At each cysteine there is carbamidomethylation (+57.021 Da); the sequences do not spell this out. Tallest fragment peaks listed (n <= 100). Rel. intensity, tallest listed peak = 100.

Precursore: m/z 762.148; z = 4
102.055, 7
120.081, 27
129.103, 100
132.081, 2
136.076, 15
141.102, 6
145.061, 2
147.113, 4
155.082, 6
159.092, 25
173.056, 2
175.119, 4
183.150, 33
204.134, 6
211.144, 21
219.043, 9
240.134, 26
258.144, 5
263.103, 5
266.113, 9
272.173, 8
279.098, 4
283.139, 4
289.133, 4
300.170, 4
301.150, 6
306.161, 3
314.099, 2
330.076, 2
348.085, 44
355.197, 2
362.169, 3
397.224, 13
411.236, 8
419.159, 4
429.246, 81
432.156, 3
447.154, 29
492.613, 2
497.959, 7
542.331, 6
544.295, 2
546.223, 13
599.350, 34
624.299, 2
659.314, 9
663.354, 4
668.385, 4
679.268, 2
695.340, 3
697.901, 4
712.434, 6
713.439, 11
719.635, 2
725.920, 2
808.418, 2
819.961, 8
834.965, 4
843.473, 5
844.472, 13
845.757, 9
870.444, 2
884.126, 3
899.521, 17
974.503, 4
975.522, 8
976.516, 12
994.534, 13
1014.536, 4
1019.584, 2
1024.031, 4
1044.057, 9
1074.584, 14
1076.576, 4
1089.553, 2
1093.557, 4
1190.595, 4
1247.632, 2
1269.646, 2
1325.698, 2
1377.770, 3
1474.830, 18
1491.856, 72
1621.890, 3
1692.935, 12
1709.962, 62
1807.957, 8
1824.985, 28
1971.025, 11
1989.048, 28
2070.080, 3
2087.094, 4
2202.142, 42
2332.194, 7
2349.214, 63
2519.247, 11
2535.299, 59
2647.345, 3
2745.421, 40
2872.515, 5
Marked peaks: 102.055: a1, 120.081: imm. F, 136.076: imm. Y, 159.092: imm. W, 175.119: y1, 183.150: internal PL-CO, 211.144: internal PL, 263.103: internal FD, 272.173: y2, 279.098: internal YD, 283.139: b2-H2O, 300.170: internal LW, 301.150: b2, 362.169: internal FDV, 397.224: internal PLW, 497.959: y12+++, 544.295: internal PLWF, 659.314: internal PLWFD, 663.354: y16+++, 697.901: y11++, 819.961: y13++, 845.757: y20+++, 899.521: y7, 994.534: y16++, 1044.057: y17++, 1377.770: y11-NH3, 1474.830: y12-NH3, 1491.856: y12, 1621.890: y13-NH3, 1692.935: y14-NH3, 1709.962: y14, 1807.957: y15-NH3, 1824.985: y15, 1971.025: y16-NH3, 2070.080: y17-NH3, 2087.094: y17, 2202.142: y18, 2332.194: y19-NH3, 2349.214: y19, 2535.299: y20, 2745.421: y22
Best match: EK[Carbamyl]PLWFDVYDAFPPLREPVFQRPR, probability 85%
Mods: carbamylation on K2; Theoretical neutral mass: 3044.5661 Da; Cleavages seen: 14 of 23; Protein: Small ribosomal subunit protein mS23 (MRPS23, Q9Y3D9); Protein positions: 27-50; Protein's organism: Homo sapiens; Observed mass: 3044.563 Da

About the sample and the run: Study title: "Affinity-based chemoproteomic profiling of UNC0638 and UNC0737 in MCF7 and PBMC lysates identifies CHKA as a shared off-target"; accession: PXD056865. This one is from Homo sapiens. Affinity-based chemoproteomics was used to find protein targets of the G9a/GLP inhibitor UNC0638 and its inactive control UNC0737. A biotinylated UNC0638 analogue on streptavidin beads enriched binders from MCF7 or PBMC lysates pre-incubated with DMSO, UNC0638 or UNC0737 as competitors. Sample details: strain: MCF7; material: whole cell lysate; extract: affinity pull-down on immobilised UNC0965 (biotinylated UNC0638). Proteins were cut into peptides with trypsin. For these measurements the instrument was Q Exactive. Fragment m/z values are singly charged equivalents where a charge could be assigned, and as recorded otherwise.